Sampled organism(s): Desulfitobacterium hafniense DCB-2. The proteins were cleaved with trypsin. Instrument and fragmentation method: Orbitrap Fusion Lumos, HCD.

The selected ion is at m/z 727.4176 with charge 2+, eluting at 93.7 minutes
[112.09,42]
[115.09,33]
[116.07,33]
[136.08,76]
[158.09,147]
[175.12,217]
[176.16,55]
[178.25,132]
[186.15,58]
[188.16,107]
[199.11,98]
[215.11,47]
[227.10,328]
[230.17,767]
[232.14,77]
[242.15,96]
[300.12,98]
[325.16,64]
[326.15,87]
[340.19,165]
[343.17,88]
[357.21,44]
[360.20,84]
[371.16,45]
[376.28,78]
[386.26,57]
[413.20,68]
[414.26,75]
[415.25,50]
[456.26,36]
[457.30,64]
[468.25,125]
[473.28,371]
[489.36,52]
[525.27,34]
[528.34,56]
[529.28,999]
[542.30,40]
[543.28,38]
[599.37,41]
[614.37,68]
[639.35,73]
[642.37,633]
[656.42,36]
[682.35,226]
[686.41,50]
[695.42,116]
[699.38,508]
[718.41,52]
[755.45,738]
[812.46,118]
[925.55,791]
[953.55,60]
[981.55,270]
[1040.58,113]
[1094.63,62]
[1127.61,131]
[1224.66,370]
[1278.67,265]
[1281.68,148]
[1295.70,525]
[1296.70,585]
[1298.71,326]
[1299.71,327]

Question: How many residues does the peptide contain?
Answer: Length: 11 residues.

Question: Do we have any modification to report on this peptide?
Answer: Yes. Reportable: a TMT 6/10/11-plex tag on the N-terminus.

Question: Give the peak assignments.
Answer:
* 112.09 = immonium R-NH3
* 158.09 = y1-NH3
* 175.12 = y1
* 199.11 = PE-CO internal
* 215.11 = y2-NH3
* 227.10 = PE internal
* 230.17 = whole tag
* 232.14 = y2
* 242.15 = LQ internal
* 340.19 = IPE internal
* 343.17 = y3-NH3
* 360.20 = y3
* 386.26 = a2
* 414.26 = b2
* 456.26 = y4-NH3
* 468.25 = PELQ internal
* 473.28 = y4
* 525.27 = PELQG internal
* 529.28 = b3
* 614.37 = a4
* 642.37 = b4
* 682.35 = y6-NH3
* 699.38 = y6
* 718.41 = prec-H2O^2
* 755.45 = b5
* 812.46 = y7
* 925.55 = y8
* 953.55 = a7
* 981.55 = b7
* 1040.58 = y9
* 1094.63 = b8
* 1127.61 = y10

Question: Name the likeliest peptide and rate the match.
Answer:
1) [+229.1629]-PSDLIPELQGR (prob. 0.99)